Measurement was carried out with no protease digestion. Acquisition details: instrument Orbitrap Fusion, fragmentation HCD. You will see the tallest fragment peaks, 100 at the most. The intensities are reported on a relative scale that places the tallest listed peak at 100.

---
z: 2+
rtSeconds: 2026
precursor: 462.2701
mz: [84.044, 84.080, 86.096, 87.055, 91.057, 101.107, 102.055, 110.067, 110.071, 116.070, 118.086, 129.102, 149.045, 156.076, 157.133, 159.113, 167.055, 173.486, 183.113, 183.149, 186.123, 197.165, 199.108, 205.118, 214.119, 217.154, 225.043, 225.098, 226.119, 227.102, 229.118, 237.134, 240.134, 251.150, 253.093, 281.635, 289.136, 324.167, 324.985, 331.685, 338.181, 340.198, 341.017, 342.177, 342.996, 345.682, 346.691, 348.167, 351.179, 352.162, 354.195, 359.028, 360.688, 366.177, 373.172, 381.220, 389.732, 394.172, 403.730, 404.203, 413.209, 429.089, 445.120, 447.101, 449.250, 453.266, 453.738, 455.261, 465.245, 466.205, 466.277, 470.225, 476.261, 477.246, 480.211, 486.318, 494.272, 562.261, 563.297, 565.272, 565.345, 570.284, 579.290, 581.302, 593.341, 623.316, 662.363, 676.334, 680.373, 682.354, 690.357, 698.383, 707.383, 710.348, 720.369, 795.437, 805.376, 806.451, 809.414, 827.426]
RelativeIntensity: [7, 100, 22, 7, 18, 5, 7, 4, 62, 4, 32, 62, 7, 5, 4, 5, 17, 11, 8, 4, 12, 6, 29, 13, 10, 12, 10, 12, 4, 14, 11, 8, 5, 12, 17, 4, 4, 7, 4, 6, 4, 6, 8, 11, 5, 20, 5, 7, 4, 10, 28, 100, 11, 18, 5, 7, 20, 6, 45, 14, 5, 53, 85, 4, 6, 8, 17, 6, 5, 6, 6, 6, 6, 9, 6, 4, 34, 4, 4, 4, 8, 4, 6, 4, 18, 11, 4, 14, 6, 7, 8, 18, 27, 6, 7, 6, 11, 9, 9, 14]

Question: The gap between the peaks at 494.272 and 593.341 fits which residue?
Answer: Gap: 99.069 | Match: valine (V) | Residue mass: 99.068

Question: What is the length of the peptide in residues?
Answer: 8 residues.

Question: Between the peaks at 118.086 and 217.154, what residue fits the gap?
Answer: Here the gap is 99.068, a match for valine (V) with its residue mass of 99.068.

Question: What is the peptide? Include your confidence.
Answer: KLDHVNVV
Posterior probability: 98%

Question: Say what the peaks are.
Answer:
imm K-NH3 84.08
imm L/I 86.10
imm N 87.06
a_1 101.11
imm H 110.07
y_1 118.09
y_2 217.15
b_6-NH3^2 345.68
int(HVN) 351.18
int(DHV) 352.16
b_6^2 354.20
int(LDH) 366.18
b_7^2 403.73
prec-H2O^2 453.27
int(LDHV) 465.25
int(DHVN) 466.21
a_4 466.28
b_4-H2O 476.26
b_4-NH3 477.25
b_4 494.27
a_5 565.35
b_5 593.34
y_6 682.35
b_6-NH3 690.36
b_6 707.38
y_7 795.44
b_7 806.45